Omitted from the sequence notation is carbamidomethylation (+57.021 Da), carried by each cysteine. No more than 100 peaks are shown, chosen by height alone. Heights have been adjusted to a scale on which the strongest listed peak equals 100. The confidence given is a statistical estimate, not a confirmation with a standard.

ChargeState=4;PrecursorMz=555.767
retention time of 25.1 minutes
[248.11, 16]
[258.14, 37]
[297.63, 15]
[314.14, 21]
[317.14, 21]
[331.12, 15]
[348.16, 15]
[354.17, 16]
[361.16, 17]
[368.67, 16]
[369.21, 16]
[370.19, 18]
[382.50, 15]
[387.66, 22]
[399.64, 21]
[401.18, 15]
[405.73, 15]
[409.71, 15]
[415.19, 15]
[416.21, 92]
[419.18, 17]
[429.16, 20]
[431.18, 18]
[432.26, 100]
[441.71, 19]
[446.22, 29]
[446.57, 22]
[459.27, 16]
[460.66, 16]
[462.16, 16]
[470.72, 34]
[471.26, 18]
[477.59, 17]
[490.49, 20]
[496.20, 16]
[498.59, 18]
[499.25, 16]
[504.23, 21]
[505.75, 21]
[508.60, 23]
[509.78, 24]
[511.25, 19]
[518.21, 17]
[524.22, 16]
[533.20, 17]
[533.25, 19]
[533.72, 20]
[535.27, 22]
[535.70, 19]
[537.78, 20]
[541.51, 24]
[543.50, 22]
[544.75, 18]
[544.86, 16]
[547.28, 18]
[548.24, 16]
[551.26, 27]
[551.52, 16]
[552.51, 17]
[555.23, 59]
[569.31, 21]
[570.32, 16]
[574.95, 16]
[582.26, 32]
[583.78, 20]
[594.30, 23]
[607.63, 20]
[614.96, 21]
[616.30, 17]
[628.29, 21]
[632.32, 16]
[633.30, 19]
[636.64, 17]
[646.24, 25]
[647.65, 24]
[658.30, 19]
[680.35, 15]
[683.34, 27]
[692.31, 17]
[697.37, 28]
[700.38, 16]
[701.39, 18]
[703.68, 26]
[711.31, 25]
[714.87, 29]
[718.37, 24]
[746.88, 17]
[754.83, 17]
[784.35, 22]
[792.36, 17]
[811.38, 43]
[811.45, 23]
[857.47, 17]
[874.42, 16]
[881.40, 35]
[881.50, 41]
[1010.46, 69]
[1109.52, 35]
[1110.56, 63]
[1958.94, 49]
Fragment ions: y4 = 432.26; y5 = 569.31; y6 = 697.37; y7++ = 405.73; y8 = 881.50; y9++ = 509.78; y14++ = 718.37; y15++ = 746.88; y19++++ = 490.49; y21++++ = 541.51; b20 = 1958.94; y6-NH3 = 680.35; p-H2O++++ = 551.26; y5 iso1 = 570.32
Sequences that fit:
  GGFNNTHGAAM(+15.99)AGHAIQHAVSR (90%)
Modifications: oxidation on M11
Chemical formula: C92H142N34O29S
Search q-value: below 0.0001
From protein: acetyl-CoA C-acyltransferase (CCNA_03575, A0A0H3CFB3)
Position in protein: 20-41
Protein's organism: Caulobacter vibrioides
Observed mass: 2219.039 Da
Order not shown by the fragments: G2-F3, N4-H7, A9-G13, A19-V20, S21-R22

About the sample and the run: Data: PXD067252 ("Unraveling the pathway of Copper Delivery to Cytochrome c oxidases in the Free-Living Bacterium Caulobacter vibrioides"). The origin of the sample is Caulobacter vibrioides NA1000. The sample was digested using trypsin. MS/MS acquired on timsTOF Pro.